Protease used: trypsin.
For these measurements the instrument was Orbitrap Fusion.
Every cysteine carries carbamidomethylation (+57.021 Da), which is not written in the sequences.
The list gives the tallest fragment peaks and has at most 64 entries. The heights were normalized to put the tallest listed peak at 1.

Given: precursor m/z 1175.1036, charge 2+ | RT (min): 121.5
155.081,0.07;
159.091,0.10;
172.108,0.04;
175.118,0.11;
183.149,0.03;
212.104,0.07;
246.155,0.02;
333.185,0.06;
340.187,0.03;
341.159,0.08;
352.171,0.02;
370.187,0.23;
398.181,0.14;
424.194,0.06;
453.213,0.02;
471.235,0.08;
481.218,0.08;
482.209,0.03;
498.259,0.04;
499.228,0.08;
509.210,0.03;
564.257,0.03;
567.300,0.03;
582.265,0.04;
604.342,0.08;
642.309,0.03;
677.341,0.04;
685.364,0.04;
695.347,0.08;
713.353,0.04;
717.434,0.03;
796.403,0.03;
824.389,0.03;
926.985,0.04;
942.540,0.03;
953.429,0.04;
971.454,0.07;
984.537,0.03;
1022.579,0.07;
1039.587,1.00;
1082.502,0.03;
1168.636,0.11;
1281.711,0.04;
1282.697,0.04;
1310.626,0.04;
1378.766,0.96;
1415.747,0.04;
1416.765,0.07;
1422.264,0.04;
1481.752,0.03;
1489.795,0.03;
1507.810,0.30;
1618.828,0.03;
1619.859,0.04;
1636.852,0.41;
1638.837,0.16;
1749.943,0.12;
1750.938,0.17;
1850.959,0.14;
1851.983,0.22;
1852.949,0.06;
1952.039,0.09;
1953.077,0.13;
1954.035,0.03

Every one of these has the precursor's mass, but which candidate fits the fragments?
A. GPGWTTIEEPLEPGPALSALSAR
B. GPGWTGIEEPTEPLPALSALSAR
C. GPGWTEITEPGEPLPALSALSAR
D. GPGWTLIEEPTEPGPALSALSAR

(A)
b and y ions matched in the spectrum: 22 for A, 11 for B, 15 for C and 15 for D.

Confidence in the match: 99%
Assigned peaks: b2 155.081, imm(W) 159.091, y1 175.118, b3 212.104, y2 246.155, y3 333.185, int EPL 340.187, int PGW 341.159, a4 370.187, b4 398.181, a5 471.235, b5-H2O 481.218, b5 499.228, b6-H2O 582.265, y6 604.342, a7 685.364, b7-H2O 695.347, b7 713.353, y7 717.434, b8-H2O 824.389, y10 942.540, b9-H2O 953.429, b9 971.454, y11-NH3 1022.579, y11 1039.587, y12 1168.636, y13 1281.711, b12 1310.626, y14 1378.766, y15-H2O 1489.795, y15 1507.810, y16-H2O 1618.828, y16 1636.852, y17 1749.943, y17 13C 1750.938, y18 1850.959, y19 1952.039